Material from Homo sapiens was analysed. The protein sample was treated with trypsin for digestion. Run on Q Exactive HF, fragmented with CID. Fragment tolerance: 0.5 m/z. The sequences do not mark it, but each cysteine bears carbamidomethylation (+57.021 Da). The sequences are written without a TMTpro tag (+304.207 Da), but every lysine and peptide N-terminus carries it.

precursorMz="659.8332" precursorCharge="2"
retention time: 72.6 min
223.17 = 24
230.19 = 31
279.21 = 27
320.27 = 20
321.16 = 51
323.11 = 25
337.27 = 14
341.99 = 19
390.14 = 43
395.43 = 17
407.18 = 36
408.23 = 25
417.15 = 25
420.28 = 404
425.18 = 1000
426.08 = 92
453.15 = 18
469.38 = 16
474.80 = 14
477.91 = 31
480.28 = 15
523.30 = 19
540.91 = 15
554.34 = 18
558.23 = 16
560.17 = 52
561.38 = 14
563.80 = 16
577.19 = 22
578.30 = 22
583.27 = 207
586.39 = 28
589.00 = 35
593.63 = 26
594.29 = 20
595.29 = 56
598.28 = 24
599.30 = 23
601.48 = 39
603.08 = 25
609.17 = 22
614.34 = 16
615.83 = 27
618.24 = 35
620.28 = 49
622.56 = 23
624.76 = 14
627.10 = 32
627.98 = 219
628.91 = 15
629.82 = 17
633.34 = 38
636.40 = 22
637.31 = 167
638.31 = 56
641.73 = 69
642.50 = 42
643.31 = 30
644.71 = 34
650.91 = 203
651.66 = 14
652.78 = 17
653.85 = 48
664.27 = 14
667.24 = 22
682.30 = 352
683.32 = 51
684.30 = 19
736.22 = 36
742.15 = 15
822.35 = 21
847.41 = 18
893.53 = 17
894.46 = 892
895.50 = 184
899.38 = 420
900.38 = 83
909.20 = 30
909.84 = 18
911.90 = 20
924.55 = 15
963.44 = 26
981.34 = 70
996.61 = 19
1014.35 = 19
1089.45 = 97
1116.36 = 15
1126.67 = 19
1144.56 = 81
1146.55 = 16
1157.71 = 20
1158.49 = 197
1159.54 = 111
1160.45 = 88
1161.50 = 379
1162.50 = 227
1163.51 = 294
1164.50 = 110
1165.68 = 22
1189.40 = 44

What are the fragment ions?
* 321.16 = y2-NH3
* 407.18 = y3-H2O
* 420.28 = b1
* 425.18 = y3
* 426.08 = y3 isotope
* 583.27 = b2
* 620.28 = y5-NH3
* 637.31 = y5
* 638.31 = y5 isotope
* 650.91 = precursor-H2O++
* 682.30 = b3
* 683.32 = b3 isotope
* 894.46 = b5
* 895.50 = b5 isotope
* 899.38 = y7
* 900.38 = y7 isotope
* 963.44 = b6-H2O
* 1144.56 = b7

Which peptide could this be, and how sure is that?
DYVPDSYR 99%

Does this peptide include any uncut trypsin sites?
No.

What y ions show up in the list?
y3, y5 and y7.

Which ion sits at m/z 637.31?
The annotation at m/z 637.31 is y5, which stands for the last 5 residues (PDSYR), charge 1+.

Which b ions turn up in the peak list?
b1, b2, b3, b5 and b7.